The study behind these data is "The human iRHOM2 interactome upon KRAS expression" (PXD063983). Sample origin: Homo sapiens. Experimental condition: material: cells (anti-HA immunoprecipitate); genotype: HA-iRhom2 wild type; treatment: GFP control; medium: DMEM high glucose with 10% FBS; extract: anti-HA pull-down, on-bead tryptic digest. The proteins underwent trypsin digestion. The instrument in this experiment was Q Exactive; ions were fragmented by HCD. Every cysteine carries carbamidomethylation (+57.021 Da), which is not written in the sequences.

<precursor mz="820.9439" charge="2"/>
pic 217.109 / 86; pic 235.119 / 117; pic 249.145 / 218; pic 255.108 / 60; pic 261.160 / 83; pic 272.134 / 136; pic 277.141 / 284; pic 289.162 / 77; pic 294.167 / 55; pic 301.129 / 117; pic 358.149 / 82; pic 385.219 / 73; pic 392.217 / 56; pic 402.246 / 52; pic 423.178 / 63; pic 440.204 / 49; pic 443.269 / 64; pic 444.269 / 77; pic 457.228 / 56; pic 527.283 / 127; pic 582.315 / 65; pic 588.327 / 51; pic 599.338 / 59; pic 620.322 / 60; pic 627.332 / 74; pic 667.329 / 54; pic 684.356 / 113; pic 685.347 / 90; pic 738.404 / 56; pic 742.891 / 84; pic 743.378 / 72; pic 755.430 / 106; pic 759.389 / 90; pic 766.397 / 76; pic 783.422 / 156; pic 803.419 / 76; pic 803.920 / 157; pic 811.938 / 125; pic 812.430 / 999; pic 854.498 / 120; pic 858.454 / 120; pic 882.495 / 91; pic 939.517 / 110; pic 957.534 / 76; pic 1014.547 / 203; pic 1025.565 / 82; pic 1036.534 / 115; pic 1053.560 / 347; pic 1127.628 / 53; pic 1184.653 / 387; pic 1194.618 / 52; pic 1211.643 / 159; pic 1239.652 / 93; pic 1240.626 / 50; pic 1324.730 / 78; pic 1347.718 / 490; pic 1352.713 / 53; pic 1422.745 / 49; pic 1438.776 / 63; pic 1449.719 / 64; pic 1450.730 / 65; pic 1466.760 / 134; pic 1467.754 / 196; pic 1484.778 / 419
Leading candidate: RHYGLGVVGNWLNR, 99%
Mods: none | Molecular formula: C74H113N25O18 | Monoisotopic mass: 1639.8695 Da | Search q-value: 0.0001 | Protein's organism: Homo sapiens
Fragment assignments:
812.430	precursor-NH3++
1347.718	y12
1484.778	y13
1184.653	y11
1053.560	b10
277.141	b2-NH3
1014.547	y9
1467.754	y13-NH3
783.422	b7
272.134	y2-NH3
1466.760	b13
527.283	b10++
811.938	precursor-H2O++
854.498	a8
858.454	y7
301.129	internal HY
1036.534	b10-NH3
684.356	b6
939.517	b9
755.430	a7
882.495	b8
759.389	y6
685.347	y5-NH3
742.891	y13++
358.149	internal HYG
1025.565	a10
1324.730	a12
289.162	y2
766.397	b7-NH3
957.534	y8
627.332	b5
385.219	y3-NH3
1438.776	a13
620.322	b11++
599.338	a5
457.228	b3
392.217	b7++
294.167	b2
667.329	b6-NH3
1127.628	y10
1352.713	b12
402.246	y3
588.327	y4
440.204	b3-NH3